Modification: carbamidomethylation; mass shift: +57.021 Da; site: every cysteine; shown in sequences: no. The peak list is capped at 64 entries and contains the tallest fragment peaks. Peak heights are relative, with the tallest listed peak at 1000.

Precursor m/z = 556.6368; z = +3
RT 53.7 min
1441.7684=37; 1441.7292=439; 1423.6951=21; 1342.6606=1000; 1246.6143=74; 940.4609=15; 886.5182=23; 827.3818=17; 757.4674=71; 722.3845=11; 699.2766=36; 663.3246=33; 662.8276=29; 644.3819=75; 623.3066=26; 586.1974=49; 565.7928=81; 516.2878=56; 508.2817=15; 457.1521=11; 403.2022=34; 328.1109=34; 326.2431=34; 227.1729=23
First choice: LIVPDDEEIKINNR
ID confidence: high
Mods: none
Molecular formula: C72H122N20O25
Mass error: -0.3 ppm
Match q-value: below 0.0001
Protein match: Ribosomal RNA small subunit methyltransferase H (rsmH, A5FIX6)
Organism: Flavobacterium johnsoniae
Fragment ions:
1441.7684=37 (n/a); 1441.7292=439 (y12); 1423.6951=21 (n/a); 1342.6606=1000 (y11); 1246.6143=74 (n/a); 940.4609=15 (n/a); 886.5182=23 (y7); 827.3818=17 (n/a); 757.4674=71 (y6); 722.3845=11 (n/a); 699.2766=36 (n/a); 663.3246=33 (y11-NH3²⁺); 662.8276=29 (y11-H2O²⁺); 644.3819=75 (y5); 623.3066=26 (y10²⁺); 586.1974=49 (int(PDDEE)); 565.7928=81 (y9²⁺); 516.2878=56 (y4); 508.2817=15 (y8²⁺); 457.1521=11 (n/a); 403.2022=34 (y3); 328.1109=34 (int(PDD)); 326.2431=34 (b3); 227.1729=23 (b2)

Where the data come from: The biological material was derived from Flavobacterium johnsoniae. Digestion: trypsin. Acquired on timsTOF Pro.